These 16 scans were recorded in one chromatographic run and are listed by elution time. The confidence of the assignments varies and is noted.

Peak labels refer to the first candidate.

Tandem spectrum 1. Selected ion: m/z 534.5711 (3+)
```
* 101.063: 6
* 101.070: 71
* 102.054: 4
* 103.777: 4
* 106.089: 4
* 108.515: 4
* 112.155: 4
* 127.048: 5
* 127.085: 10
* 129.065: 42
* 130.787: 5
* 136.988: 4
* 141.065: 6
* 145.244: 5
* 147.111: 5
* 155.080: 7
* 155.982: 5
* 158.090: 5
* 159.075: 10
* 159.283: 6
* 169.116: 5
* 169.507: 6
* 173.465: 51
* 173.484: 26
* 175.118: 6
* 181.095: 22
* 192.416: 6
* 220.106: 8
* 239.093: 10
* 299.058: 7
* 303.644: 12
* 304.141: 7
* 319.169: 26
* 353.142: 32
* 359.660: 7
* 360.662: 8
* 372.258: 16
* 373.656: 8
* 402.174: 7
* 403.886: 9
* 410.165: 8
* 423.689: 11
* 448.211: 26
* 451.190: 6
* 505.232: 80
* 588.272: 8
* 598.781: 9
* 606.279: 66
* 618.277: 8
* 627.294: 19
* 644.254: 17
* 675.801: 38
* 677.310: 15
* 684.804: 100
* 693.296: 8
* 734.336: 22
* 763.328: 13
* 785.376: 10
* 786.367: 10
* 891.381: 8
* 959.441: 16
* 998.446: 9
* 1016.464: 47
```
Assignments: none
Candidates, best first: unidentified

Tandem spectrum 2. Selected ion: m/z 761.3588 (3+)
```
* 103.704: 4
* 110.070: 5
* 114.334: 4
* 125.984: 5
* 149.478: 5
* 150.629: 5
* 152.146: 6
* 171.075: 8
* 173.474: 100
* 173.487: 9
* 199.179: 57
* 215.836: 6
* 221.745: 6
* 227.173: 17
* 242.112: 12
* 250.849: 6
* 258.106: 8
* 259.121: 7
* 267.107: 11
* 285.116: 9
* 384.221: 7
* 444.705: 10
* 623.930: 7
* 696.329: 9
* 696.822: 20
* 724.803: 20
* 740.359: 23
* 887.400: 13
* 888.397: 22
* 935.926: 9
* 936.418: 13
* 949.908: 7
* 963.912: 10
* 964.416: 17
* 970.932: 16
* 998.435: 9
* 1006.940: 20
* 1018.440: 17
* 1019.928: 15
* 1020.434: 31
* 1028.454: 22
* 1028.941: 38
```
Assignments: none
Candidates, best first: none found

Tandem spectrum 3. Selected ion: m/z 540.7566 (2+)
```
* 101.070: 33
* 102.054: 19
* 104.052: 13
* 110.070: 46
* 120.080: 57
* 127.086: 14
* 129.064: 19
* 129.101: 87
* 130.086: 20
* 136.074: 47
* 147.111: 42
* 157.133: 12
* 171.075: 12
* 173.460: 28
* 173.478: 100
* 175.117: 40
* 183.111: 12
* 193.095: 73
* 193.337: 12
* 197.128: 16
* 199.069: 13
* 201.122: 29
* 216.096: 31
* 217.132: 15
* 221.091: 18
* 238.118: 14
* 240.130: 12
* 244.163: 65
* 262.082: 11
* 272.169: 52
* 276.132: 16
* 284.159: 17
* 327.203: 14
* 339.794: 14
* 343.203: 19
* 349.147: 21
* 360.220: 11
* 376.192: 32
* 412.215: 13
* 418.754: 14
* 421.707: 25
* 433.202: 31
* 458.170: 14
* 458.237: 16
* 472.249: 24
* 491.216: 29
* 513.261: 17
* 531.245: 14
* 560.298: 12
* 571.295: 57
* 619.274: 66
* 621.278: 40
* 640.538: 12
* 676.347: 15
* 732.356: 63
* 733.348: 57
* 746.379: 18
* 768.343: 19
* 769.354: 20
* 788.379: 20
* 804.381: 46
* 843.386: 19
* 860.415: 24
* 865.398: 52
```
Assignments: y1 at 175.117, y3 at 376.192, y4 at 491.216, y5 at 619.274, y6 at 732.356, y7 at 860.415, b2 at 221.091, b3 at 349.147, y7-NH3 at 843.386, y7-H2O²⁺ at 421.707, a2 at 193.095, imm(Q) at 101.070, imm(Y) at 136.074
Candidates, best first:
  GYQLQDNSR (confidence 95%)
Mods: none
Theoretical neutral mass: 1079.4996 Da

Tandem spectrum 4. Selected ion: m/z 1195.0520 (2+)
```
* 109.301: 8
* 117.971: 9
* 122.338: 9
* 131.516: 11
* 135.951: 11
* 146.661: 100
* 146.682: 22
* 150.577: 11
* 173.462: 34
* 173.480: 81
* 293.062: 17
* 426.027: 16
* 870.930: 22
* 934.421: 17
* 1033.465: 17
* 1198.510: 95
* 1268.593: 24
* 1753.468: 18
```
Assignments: none
Candidates, best first: unknown

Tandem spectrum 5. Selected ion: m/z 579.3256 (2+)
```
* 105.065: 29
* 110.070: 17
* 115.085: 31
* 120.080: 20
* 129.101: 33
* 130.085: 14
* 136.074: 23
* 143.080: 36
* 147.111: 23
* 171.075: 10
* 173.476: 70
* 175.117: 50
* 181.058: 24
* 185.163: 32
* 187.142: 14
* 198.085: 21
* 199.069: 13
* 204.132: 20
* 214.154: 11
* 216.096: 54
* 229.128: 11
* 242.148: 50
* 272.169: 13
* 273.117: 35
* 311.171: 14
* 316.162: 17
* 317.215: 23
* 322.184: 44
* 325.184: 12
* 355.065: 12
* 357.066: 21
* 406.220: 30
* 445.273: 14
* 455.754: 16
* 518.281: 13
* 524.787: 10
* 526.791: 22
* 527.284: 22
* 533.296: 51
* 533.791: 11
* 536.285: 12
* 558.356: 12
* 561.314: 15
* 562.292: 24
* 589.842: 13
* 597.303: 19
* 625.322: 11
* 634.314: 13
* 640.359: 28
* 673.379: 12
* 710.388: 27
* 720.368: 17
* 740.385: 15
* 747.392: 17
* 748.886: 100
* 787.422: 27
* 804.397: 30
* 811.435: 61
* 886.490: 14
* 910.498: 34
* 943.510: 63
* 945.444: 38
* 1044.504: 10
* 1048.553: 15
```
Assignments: none
Candidates, best first: none found

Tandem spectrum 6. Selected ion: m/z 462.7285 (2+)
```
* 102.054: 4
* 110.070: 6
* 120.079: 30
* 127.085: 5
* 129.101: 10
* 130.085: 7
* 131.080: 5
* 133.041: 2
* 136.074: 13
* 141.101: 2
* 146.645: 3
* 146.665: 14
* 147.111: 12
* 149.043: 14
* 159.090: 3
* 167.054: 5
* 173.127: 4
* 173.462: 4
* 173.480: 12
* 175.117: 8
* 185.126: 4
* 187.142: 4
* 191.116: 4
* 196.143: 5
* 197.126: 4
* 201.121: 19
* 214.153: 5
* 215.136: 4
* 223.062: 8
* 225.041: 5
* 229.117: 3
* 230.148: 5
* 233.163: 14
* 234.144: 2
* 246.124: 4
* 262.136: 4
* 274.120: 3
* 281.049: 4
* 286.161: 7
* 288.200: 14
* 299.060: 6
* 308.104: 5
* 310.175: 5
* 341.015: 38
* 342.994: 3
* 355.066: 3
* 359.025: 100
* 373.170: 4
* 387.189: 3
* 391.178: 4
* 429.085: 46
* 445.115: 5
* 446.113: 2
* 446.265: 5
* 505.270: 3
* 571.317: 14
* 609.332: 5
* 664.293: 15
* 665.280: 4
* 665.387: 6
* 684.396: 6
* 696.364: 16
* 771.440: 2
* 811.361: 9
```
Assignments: y1 at 147.111, y2 at 262.136, y3 at 391.178, y5 at 664.293, y6 at 811.361, y1-H2O at 129.101, y1-NH3 at 130.085, y3-H2O at 373.170, a2 at 233.163, imm(E) at 102.054, imm(F) at 120.079, imm(C(cam)) at 133.041
Candidates, best first:
  LFC(cam)LEDK (confidence 85%)
  something else (confidence 15%)
Mods: carbamidomethylation on C3
Theoretical neutral mass: 923.4423 Da

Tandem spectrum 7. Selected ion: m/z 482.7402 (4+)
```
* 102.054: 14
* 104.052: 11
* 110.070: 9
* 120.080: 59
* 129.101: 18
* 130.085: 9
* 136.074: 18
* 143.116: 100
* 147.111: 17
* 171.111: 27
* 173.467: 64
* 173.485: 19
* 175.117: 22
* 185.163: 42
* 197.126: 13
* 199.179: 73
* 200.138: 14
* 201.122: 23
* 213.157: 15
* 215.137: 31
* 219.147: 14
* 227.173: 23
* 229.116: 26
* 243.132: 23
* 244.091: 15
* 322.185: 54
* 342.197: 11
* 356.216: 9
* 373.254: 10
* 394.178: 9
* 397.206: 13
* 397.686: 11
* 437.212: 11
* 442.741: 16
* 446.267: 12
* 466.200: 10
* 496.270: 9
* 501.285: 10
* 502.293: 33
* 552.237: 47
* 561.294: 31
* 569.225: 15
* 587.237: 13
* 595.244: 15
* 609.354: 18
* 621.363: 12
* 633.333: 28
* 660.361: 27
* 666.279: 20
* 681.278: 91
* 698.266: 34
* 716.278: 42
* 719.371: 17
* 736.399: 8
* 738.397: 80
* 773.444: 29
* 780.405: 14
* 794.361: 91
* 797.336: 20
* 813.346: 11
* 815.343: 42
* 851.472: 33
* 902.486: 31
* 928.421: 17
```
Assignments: none
Candidates, best first: unknown

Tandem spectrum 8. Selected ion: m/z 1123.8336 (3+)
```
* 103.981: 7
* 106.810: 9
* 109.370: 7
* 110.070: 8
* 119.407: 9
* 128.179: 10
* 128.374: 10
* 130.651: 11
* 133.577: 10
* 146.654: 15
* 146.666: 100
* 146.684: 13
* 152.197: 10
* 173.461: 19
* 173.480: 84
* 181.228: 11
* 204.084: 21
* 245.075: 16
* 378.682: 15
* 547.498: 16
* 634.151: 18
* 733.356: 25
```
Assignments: none
Candidates, best first: no peptide assigned

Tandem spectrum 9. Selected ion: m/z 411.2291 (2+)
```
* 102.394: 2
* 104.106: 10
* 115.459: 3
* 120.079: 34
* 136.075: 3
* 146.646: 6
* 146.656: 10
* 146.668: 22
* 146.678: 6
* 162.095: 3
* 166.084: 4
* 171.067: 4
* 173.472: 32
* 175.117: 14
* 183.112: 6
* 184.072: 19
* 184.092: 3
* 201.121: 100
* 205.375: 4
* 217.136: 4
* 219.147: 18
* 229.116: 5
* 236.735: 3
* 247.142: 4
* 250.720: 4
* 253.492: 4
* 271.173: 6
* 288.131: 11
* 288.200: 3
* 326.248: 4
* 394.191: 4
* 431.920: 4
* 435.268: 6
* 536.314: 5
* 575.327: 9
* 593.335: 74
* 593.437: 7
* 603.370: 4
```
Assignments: y1 at 175.117, y2 at 288.200, y3 at 435.268, y4 at 536.314, y5 at 593.335, b2 at 229.116, y2-NH3 at 271.173, y5-H2O at 575.327, a2 at 201.121, imm(F) at 120.079
Candidates, best first:
  DLGTFLR (confidence 90%)
Mods: none
Theoretical neutral mass: 820.4443 Da

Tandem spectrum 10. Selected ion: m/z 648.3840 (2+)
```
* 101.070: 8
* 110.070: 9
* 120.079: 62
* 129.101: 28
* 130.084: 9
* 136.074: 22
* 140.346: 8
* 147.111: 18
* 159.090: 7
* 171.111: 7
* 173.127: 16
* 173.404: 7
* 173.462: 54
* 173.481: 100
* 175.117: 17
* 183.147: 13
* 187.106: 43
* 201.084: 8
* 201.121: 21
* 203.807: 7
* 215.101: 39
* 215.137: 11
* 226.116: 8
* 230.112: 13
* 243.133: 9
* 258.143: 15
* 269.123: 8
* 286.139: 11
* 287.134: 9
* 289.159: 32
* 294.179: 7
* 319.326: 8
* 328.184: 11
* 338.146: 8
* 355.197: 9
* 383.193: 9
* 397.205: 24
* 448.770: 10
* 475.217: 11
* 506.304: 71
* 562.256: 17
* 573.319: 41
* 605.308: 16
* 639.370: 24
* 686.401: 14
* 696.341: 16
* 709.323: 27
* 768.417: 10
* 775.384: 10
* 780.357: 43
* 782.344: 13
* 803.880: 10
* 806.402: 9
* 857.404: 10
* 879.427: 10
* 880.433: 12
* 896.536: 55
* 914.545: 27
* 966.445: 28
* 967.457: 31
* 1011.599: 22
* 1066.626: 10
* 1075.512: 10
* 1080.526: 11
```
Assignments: y1 at 147.111, y5 at 573.319, y6 at 686.401, y8 at 896.536, y8²⁺ at 448.770, b2 at 230.112, b3 at 287.134, y1-H2O at 129.101, y1-NH3 at 130.084, y2-H2O at 258.143, b3-H2O at 269.123, b4-NH3 at 383.193, a1 at 101.070, parent-H2O²⁺ at 639.370
Candidates, best first:
  QTGLPLLPLSEK (confidence 90%)
Mods: none
Theoretical neutral mass: 1294.7497 Da
Likely also present: DVLSVAFSADNR, 2+, precursor 647.33. Ions: y1 at 175.117, b2 at 215.101, y2 at 289.159, b3 at 328.184, y5 at 562.256, y6 at 709.323, y7 at 780.357, y8 at 879.427

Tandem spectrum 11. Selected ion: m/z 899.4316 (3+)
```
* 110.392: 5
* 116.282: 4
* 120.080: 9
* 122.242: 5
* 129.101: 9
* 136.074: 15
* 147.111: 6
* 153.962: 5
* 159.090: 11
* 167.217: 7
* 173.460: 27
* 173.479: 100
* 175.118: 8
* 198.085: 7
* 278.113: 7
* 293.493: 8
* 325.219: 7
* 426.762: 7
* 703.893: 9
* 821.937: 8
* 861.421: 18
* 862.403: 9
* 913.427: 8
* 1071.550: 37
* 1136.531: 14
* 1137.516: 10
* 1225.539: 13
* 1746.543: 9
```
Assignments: none
Candidates, best first: unassigned

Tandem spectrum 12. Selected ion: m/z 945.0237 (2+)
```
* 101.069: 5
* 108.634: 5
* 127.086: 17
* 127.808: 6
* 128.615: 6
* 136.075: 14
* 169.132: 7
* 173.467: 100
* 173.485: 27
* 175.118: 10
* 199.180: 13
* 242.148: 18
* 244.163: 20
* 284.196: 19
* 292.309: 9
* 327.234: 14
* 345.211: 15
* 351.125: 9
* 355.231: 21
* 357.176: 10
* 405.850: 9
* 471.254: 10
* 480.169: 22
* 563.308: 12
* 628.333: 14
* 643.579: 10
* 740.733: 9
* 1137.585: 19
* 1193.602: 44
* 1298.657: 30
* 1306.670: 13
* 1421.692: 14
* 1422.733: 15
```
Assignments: y2 at 244.163, y3 at 345.211, y5 at 563.308, y12 at 1193.602, y13 at 1306.670, y14 at 1421.692, b3 at 284.196, b4 at 355.231, a2 at 199.180, a4 at 327.234, internal-LGA at 242.148, internal-GALD at 357.176, imm(Q) at 101.069
Candidates, best first:
  ILGALDLGGSSTQIAFTPK (confidence 90%)
Mods: none
Theoretical neutral mass: 1888.0306 Da

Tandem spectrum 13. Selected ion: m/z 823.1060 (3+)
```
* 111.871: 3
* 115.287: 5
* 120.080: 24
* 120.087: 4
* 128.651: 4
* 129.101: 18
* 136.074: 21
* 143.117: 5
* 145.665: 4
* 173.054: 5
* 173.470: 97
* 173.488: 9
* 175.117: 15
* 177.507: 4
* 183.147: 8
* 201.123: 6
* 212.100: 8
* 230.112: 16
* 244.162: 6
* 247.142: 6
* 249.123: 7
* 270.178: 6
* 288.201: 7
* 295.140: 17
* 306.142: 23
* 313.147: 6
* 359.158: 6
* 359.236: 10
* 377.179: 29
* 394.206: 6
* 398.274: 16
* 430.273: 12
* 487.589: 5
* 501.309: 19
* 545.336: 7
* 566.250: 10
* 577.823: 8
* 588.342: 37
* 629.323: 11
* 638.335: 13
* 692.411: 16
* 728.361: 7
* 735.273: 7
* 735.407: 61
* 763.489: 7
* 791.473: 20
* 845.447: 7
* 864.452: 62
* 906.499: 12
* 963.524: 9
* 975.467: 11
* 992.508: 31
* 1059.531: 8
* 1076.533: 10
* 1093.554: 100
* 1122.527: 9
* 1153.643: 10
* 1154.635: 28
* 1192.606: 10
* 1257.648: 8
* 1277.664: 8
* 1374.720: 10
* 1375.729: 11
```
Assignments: none
Candidates, best first: unassigned

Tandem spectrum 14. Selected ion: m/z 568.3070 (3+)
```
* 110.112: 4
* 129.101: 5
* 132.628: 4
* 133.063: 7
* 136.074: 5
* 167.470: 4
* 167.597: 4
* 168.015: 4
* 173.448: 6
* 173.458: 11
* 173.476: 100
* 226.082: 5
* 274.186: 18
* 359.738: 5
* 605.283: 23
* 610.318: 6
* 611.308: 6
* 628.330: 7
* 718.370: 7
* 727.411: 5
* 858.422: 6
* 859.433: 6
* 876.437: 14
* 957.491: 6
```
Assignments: none
Candidates, best first: no confident match

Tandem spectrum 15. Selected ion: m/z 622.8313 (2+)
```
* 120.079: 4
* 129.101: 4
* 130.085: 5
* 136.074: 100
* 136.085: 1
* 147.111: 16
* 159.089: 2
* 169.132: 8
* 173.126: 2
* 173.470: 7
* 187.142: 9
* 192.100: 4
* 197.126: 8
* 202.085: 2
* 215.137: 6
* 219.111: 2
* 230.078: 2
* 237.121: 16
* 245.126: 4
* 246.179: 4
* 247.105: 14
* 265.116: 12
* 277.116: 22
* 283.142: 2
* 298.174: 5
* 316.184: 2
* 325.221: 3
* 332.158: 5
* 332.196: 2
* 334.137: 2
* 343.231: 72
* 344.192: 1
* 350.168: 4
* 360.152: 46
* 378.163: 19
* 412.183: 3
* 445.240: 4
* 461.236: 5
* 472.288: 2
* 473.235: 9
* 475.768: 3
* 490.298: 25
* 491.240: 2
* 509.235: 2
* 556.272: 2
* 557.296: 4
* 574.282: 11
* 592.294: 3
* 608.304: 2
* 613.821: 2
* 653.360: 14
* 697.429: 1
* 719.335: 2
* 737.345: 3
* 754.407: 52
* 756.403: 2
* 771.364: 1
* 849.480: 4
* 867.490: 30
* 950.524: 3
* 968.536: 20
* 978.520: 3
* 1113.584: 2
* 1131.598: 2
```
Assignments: none
Candidates, best first: unknown

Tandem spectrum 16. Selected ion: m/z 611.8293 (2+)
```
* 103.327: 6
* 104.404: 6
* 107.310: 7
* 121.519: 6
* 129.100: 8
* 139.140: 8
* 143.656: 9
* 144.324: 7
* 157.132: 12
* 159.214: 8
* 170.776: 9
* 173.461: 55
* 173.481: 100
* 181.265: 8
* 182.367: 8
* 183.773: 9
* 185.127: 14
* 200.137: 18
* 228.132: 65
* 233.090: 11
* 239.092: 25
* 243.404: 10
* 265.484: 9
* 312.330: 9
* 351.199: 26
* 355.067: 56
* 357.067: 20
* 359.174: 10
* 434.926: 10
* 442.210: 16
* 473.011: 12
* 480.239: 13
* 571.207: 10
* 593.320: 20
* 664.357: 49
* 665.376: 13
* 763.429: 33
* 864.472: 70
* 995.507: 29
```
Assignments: none
Candidates, best first: none found

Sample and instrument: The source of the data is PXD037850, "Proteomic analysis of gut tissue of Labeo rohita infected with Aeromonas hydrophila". The sample was sourced from Labeo rohita. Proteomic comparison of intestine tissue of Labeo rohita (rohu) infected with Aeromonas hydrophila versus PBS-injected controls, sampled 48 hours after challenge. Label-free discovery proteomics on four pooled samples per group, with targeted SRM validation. Sample details: material: intestine tissue; treatment: vehicle (PBS injection); time: 48 hours post infection. Enzyme: trypsin. How were the spectra acquired? On Orbitrap Fusion, using HCD.